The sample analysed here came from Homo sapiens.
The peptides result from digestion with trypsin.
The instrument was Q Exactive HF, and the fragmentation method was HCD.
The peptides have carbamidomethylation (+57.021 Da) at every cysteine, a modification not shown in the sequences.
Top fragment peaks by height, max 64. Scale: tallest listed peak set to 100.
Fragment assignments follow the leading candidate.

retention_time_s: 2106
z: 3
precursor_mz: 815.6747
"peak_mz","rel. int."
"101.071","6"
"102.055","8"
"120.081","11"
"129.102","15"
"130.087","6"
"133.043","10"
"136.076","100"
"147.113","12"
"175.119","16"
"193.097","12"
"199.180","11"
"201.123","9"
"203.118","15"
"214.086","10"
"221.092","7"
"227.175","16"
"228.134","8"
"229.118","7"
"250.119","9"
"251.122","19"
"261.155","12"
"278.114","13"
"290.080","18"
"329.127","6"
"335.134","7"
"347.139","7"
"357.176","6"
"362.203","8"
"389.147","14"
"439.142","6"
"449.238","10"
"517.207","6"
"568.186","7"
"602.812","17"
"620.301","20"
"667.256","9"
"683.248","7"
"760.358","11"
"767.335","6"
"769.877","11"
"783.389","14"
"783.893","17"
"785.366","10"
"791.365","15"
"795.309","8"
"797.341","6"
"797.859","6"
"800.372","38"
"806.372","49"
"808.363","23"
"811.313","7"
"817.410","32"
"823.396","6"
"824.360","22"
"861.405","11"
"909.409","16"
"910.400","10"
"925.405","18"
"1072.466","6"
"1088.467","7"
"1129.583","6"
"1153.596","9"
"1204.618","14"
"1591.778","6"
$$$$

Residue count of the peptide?
The peptide has 21 residues.

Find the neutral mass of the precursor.
Using (m/z − 1.00728) × 3, the mass is 2444.002 Da.

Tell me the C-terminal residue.
That is lysine (K).

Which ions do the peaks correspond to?
147.113: y1, 261.155: y2, 362.203: y3, 449.238: y4, 620.301: y6, 767.335: y7, 824.360: y8, 925.405: y9, 1088.467: y10, 439.142: b3, 568.186: b4, 667.256: b5, 795.309: b6, 129.102: y1-H2O, 130.087: y1-NH3, 760.358: y8-CH4SO, 861.405: y9-CH4SO, 251.122: a2, 335.134: int. GYN, 357.176: int. EVQ, 389.147: int. CEV, 517.207: int. CEVQ, 101.071: Imm-Q, 102.055: Imm-E, 120.081: Imm-F, 133.043: Imm-C(cam), 136.076: Imm-Y

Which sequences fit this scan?
FMCEVQVEGYNYTGM(+15.99)GNSTNK
Reliability: confident
Other candidates: none found

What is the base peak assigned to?
The m/z 136.076 peak is Imm-Y, meaning the immonium ion of tyrosine.

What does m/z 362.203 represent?
Assignment for m/z 362.203: y3, i.e. the last 3 residues (TNK), charge 1+.